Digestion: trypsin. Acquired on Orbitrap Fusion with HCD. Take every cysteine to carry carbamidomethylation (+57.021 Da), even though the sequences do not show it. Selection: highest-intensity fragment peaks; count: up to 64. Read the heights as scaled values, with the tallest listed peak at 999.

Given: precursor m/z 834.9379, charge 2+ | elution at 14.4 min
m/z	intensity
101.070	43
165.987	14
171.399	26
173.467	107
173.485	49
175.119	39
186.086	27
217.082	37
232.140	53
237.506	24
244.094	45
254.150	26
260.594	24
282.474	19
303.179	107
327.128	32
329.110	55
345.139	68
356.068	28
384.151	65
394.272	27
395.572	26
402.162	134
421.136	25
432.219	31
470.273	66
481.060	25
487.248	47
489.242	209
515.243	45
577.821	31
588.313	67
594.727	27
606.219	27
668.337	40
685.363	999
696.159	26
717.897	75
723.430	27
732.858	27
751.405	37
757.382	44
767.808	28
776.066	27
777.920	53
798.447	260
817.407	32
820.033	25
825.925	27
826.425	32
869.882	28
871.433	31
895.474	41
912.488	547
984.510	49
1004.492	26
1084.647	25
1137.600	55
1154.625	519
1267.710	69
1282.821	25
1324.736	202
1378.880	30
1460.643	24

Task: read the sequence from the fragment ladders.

Charge 2+ and m/z 834.9379 put the neutral mass of the precursor at 1667.861 Da.

y series, C-terminal end first, starting from the mass of water plus a proton (19.018):
y1 175.119: +156.101 = R
y2 232.140: +57.021 = G
y3 303.179: +71.039 = A
y4 432.219: +129.040 = E
y5 489.242: +57.023 = G
y6 588.313: +99.071 = V
y7 685.363: +97.050 = P
y8 798.447: +113.084 = L/I
y9 912.488: +114.041 = N
y? 1154.625: +242.137 = possibly E + L/I, or K + N (order not shown)
y? 1267.710: +113.085 = L/I
y? 1324.736: +57.026 = G
Delta (MH+ - last y): 344.13 = a gap that this step does not resolve

b ions in order from the N-terminus, measured from a proton (1.007):
b2 217.082: +216.075 = possibly D + T, or E + S (order not shown)
b3 345.139: +128.057 = Q
b4 402.162: +57.023 = G
b5 515.243: +113.081 = L/I
b? 757.382: +242.139 = possibly E + L/I, or K + N (order not shown)
b? 871.433: +114.051 = N
b? 984.510: +113.077 = L/I

The steps fix [gap 216.075]QGL[gap 242.139]NLPVGEAGR, where a mass stands for residues that they leave open. Any L could be I.

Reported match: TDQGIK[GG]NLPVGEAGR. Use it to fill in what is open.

The gap of 216.075 is TD, calculated 216.075.
The gap of 242.139 is K[GG], calculated 242.138.
Calculated mass 1667.859 Da; observed 1667.861 Da.

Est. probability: 99%
Marked peaks:
175.119 y1 +R
232.140 y2 +G
303.179 y3 +A
432.219 y4 +E
489.242 y5 +G
588.313 y6 +V
685.363 y7 +P
798.447 y8 +L
912.488 y9 +N
1154.625 y10 +K[GG]
577.821 y10++
1267.710 y11 +I
1324.736 y12 +G
217.082 b2 +TD
345.139 b3 +Q
402.162 b4 +G
515.243 b5 +I
757.382 b6 +K[GG]
871.433 b7 +N
984.510 b8 +L
668.337 y7-NH3
895.474 y9-NH3
1137.600 y10-NH3
717.897 y13-H2O++
327.128 b3-H2O
384.151 b4-H2O
487.248 a5
825.925 precursor-H2O++
826.425 precursor-NH3++
186.086 QG internal
244.094 DQ internal
254.150 PVG internal
470.273 IK[GG]N internal
101.070 imm Q